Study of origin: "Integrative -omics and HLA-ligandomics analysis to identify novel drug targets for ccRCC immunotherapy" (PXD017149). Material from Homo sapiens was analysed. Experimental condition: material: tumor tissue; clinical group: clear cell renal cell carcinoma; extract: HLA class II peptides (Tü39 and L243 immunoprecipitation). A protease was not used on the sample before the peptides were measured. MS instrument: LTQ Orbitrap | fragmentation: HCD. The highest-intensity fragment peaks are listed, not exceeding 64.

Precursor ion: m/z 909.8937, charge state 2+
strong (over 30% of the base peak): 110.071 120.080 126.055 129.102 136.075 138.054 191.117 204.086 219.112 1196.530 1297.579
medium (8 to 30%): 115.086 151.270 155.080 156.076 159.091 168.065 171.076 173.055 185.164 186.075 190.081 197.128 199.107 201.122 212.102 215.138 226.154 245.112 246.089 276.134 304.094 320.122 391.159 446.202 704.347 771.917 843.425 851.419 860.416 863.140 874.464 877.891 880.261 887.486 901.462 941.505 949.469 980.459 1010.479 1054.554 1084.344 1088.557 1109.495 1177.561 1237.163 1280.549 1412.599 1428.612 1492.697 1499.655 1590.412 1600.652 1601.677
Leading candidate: AFGDMTSEEFRQVMNG - firm
Theoretical neutral mass: 1817.7713 Da | Matched intensity: 43% | Cleavages seen: 10 of 15 | From protein: Procathepsin L (CTSL, P07711) | Observed mass: 1817.773 Da
Peak identities: 120.08 imm(F); 173.06 y2-NH3; 190.08 y2; 191.12 a2; 219.11 b2; 246.09 internal MN; 276.13 b3; 304.09 y3-NH3; 320.12 internal FGD; 391.16 b4; 704.35 y6; 851.42 y7; 980.46 y8; 1109.50 y9; 1196.53 y10; 1280.55 y11-NH3; 1297.58 y11; 1428.61 y12; 1600.65 y14